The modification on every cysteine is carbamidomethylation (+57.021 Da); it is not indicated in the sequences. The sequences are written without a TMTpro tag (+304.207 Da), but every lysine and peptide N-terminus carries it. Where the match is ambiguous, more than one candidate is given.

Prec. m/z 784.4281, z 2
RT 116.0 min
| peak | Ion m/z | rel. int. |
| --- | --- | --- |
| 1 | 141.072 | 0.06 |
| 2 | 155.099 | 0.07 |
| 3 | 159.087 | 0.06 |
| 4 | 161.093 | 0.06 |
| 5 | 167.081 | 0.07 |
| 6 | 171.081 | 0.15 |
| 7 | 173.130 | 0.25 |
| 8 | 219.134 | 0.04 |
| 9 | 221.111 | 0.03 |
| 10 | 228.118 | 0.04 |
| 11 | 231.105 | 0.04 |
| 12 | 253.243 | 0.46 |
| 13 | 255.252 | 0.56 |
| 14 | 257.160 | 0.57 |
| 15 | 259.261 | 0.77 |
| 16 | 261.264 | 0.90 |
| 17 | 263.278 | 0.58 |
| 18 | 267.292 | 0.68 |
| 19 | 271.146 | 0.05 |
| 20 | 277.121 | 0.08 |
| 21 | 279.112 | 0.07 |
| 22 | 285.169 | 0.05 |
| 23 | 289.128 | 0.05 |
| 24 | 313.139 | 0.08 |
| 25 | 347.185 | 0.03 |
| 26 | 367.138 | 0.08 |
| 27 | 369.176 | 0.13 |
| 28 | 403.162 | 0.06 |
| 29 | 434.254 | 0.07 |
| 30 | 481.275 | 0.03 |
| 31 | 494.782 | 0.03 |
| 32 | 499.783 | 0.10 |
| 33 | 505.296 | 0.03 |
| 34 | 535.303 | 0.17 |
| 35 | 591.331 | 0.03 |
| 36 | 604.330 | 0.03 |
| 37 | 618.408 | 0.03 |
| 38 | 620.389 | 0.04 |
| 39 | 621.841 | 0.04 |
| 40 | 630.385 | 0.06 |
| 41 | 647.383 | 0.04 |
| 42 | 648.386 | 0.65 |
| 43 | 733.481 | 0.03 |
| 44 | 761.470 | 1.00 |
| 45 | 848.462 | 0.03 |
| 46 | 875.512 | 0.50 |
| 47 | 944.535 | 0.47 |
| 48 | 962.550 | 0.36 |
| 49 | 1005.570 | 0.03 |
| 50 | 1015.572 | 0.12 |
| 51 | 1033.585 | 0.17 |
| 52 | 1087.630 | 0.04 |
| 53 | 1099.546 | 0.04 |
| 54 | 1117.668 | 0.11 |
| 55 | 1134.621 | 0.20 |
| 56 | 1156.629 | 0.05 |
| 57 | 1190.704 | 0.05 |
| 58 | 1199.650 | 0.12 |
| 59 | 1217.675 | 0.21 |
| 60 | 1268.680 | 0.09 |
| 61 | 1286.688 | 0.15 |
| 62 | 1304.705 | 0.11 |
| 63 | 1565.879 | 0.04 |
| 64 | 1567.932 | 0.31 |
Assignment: ETLLNSATTSLN (confidence 99%)
Mods: only the fixed ones; Molecular formula: C60[13C]7H115N15[15N]2O25; Theoretical neutral mass: 1566.8426 Da; Error: -0.6 ppm; Protein's organism: Cricetulus griseus; Observed mass: 1566.842 Da; Order not shown by the fragments: T9-N12
Interpreted peaks:
* 434.254 = b1
* 535.303 = b2
* 620.389 = a3
* 648.386 = b3
* 761.470 = b4
* 875.512 = b5
* 944.535 = b6-18
* 962.550 = b6
* 1015.572 = b7-18
* 1033.585 = b7
* 1134.621 = b8
* 1217.675 = b9-18
* 1304.705 = b10-18

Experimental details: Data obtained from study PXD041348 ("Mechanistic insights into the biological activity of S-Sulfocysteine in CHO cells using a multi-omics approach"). Source organism: Cricetulus griseus. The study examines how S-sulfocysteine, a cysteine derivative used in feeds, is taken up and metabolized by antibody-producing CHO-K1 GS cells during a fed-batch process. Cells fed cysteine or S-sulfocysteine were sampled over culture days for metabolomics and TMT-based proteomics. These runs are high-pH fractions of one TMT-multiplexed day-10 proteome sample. Recorded for this sample: run type: fraction series; strain: CHO-K1 GS; material: cells; extract: tryptic peptides, high pH reversed-phase fraction; fraction: fraction 2. The proteins were cleaved with trypsin. The instrument was timsTOF Pro.